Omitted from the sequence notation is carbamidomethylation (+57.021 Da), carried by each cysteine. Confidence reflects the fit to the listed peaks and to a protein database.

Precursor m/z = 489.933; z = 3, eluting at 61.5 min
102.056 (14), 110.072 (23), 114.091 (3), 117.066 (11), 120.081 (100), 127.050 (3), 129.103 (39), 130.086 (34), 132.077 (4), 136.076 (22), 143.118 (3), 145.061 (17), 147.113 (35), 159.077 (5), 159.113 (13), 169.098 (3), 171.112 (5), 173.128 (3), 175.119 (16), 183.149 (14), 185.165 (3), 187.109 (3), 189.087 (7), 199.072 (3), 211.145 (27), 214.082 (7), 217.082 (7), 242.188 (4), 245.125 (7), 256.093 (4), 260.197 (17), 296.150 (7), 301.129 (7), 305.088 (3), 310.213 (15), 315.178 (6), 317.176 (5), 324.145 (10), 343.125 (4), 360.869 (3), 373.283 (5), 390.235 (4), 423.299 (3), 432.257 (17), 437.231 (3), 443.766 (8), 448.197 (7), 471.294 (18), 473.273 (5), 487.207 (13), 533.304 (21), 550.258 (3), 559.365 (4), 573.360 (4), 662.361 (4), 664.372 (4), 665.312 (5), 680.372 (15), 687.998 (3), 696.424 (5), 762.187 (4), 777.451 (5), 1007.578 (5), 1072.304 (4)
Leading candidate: SGSTISAALFTGLSR (strong)
Modifications: none
Molecular formula: C63H106N18O22
Calculated mass: 1466.7729 Da
Intensity explained: 32%
Backbone bonds with an ion: 5 of 14
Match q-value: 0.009
Measured neutral mass: 1466.777 Da
Interpreted peaks: 175.119 (y1), 432.257 (y4), 533.304 (y5), 680.372 (y6), 662.361 (y13++), 145.061 (b2), 245.125 (y2-NH3), 127.050 (b2-H2O), 214.082 (b3-H2O), 117.066 (a2), 120.081 (immonium F)

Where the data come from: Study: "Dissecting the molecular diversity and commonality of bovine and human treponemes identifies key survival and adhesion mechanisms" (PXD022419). Experimental condition: material: cell pellet. Protease used: trypsin. Instrument for these spectra: Q Exactive.